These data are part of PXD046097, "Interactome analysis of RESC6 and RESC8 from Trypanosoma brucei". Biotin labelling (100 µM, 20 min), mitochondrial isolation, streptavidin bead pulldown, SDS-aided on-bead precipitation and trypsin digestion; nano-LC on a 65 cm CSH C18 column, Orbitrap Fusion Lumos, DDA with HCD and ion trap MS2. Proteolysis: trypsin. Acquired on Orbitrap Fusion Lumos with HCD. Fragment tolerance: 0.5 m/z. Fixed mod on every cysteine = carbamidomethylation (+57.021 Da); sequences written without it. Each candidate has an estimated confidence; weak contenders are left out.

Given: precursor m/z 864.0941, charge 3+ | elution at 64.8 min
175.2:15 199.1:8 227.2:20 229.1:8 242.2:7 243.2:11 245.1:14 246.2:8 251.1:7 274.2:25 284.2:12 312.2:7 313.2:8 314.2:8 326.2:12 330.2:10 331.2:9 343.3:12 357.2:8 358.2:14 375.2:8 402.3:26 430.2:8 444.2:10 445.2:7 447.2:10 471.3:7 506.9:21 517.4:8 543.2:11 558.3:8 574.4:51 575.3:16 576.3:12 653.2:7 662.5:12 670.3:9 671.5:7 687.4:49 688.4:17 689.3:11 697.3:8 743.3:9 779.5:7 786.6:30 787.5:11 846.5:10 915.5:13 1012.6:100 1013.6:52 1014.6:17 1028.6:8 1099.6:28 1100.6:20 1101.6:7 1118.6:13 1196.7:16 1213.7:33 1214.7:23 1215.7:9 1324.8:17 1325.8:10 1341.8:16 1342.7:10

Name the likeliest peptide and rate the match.
LCTSVSMLDEIQNSPEVLGDQVR
Match probability: 0.99

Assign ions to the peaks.
  1012.6 y9+
  1013.6 y9+ isotope
  574.4 y5+
  687.4 y6+
  1213.7 y11+
  786.6 y7+
  1099.6 y10+
  402.3 y3+
  274.2 b2+ or y2+
  1214.7 y11+ isotope
  506.9 y9++
  1100.6 y10+ isotope
  688.4 y6+ isotope
  1341.8 y12+
  575.3 y5+ isotope
  175.2 y1+
  915.5 y8+
  1118.6 b10-H2O+
  662.5 y12-H2O++
  787.5 y7+ isotope
  543.2 b5-H2O+
  1342.7 y12+ isotope
  444.2 b4-H2O+
  670.3 y6-NH3+
  357.2 b3-H2O+
  517.4 y4+
  375.2 b3+
  1028.6 b19-H2O++
  779.5 b7+

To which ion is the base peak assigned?
m/z: 1012.6 | Ion: y9+ | Description: the last 9 residues (PEVLGDQVR), charge 1+

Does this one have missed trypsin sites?
No, none.

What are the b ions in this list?
b3 and b7.

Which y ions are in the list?
y1, y3, y4, y5, y6, y7, y8, y9, y10, y11 and y12.